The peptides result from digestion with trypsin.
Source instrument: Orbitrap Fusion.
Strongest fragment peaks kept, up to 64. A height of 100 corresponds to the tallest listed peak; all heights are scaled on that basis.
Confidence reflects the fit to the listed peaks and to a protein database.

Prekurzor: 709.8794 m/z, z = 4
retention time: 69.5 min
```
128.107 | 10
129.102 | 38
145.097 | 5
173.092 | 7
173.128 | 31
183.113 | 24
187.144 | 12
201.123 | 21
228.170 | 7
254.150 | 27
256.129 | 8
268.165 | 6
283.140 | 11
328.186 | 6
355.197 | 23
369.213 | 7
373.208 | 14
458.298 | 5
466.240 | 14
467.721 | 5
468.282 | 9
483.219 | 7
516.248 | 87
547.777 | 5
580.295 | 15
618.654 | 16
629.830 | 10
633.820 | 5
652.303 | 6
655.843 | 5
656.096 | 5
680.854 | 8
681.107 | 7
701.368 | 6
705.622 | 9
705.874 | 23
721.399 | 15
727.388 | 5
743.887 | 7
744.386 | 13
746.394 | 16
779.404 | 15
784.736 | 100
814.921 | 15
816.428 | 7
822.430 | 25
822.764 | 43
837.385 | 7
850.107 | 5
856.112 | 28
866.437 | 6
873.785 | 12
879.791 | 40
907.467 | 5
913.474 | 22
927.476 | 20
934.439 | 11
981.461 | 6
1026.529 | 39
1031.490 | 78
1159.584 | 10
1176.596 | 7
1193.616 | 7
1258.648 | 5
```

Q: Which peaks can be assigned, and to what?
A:
- 466.240: y3
- 652.303: y5
- 837.385: y7
- 934.439: y8
- 467.721: y8^2
- 1031.490: y9
- 516.248: y9^2
- 1159.584: y10
- 580.295: y10^2
- 1258.648: y11
- 629.830: y11^2
- 743.887: y13^2
- 779.404: y14^2
- 814.921: y15^2
- 927.476: y17^2
- 618.654: y17^3
- 1026.529: y19^2
- 727.388: y20^3
- 746.394: y21^3
- 201.123: b2
- 373.208: b4
- 183.113: b2-H2O
- 254.150: b3-H2O
- 355.197: b4-H2O
- 468.282: b5-H2O
- 173.128: a2
- 705.622: precursor-NH3^4
- 145.097: internal TA-CO
- 173.092: internal TA
- 228.170: internal VK
- 283.140: internal PNA
- 328.186: internal DIV
- 483.219: internal PQAAD
- 705.874: precursor-NH3^4 isotope

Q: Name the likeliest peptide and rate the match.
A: VTATINGKPTPQAADIVKPPNAADYQR, 0.99

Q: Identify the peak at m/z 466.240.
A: For m/z 466.240, the assignment is y3: the last 3 residues (YQR), charge 1+.

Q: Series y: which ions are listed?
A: y3, y5, y7, y8, y9, y10, y11, y13, y14, y15, y17, y19, y20 and y21.

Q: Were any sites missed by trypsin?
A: Zero.